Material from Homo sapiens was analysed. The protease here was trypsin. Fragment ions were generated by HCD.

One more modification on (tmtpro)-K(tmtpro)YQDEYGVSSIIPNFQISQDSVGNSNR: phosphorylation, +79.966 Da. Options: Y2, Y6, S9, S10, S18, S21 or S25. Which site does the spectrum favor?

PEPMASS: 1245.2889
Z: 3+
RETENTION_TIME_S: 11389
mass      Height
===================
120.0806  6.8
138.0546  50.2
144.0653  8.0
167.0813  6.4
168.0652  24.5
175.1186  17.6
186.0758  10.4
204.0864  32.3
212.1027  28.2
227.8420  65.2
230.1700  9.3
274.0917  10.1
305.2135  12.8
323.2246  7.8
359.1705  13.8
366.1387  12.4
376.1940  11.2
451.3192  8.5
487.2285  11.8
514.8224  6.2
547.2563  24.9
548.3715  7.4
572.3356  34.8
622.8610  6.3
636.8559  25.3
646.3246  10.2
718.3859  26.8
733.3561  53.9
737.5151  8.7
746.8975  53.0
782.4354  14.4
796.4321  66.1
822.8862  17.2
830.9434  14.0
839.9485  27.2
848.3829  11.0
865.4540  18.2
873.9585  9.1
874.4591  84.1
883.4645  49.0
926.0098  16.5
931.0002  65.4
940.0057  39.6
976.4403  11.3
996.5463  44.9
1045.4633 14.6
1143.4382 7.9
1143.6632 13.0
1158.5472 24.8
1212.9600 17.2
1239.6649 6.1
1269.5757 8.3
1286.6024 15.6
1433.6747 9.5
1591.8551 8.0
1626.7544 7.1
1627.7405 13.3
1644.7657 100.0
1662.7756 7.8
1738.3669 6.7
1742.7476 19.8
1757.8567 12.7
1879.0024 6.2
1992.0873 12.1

The ions y7 at 733.3561 and y8 at 848.3829 fit S18 and not S21. Supporting ion data: y3 at 376.1940, y5 at 547.2563 and y7 at 733.3561. Fit: S18, not S25. The ions b10 2+ at 883.4645, b11 2+ at 940.0057 and b12 2+ at 996.5463 fit S18 and not S10. S18 bears the modification, and the peptide is (tmtpro)-K(tmtpro)YQDEYGVSSIIPNFQIS(ph)QDSVGNSNR.

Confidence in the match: 0.99
Assignments: 120.08 (F immonium) | 175.12 (y1) | 212.10 (int(PN)) | 305.21 (tag ion) | 359.17 (y3-NH3) | 376.19 (y3) | 487.23 (int(PNFQ)) | 514.82 (b3 2+) | 547.26 (y5) | 572.34 (b4 2+) | 636.86 (b5 2+) | 646.32 (y6) | 718.39 (b6 2+) | 733.36 (y7) | 737.52 (b1) | 746.90 (b7 2+) | 796.43 (b8 2+) | 822.89 (y15-H3PO4 2+) | 830.94 (b9-H2O 2+) | 839.95 (b9 2+) | 848.38 (y8) | 874.46 (b10-H2O 2+) | 883.46 (b10 2+) | 931.00 (b11-H2O 2+) | 940.01 (b11 2+) | 976.44 (y9) | 996.55 (b12 2+) | 1045.46 (y10-H3PO4) | 1143.44 (y10) | 1143.66 (b4) | 1158.55 (y11-H3PO4) | 1239.66 (b16 2+) | 1286.60 (y12-H3PO4) | 1433.67 (y13-H3PO4) | 1591.86 (b8) | 1644.77 (y15-H3PO4) | 1742.75 (y15) | 1757.86 (y16-H3PO4) | 1879.00 (b11) | 1992.09 (b12)